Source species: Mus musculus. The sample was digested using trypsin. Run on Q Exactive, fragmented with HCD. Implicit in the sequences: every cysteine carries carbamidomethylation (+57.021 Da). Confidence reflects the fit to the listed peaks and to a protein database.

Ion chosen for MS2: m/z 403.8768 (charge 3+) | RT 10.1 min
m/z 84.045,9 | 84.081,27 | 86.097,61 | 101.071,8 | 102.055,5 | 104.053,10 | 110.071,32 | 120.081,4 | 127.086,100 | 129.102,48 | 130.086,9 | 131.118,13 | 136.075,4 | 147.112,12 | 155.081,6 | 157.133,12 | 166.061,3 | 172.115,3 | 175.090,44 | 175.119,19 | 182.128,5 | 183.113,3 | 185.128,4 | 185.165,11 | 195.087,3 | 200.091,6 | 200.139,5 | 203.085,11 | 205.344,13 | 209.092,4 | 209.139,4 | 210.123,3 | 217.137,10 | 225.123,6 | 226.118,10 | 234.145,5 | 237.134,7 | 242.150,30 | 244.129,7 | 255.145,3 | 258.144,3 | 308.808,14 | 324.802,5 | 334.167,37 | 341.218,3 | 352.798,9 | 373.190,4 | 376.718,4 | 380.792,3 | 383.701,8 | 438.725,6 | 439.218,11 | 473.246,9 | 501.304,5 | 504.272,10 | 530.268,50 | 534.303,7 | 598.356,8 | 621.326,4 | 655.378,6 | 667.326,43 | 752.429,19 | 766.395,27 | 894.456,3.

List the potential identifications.
AMLQVHGGSGPR
Certainty: high, 99%
Close rivals: nothing close

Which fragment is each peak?
immonium Q-NH3 84.045
immonium L/I 86.097
immonium Q 101.071
immonium M 104.053
immonium H 110.071
GP-CO internal 127.086
GP internal 155.081
a2 175.090
y1 175.119
HG internal 195.087
b2 203.085
VH-CO internal 209.139
VH internal 237.134
LQ internal 242.150
y2-NH3 255.145
y7++ 334.167
LQV internal 341.218
MLQ internal 373.190
y8++ 383.701
y9-H2O++ 438.725
y9-NH3++ 439.218
y5 473.246
y10++ 504.272
y6 530.268
y7 667.326
y8 766.395
y9 894.456
Another precursor seems to contribute: VLDKPGPPASVK (3+, m/z 403.24): y1 147.112, y5 501.304, y6 598.356, y7 655.378, y8 752.429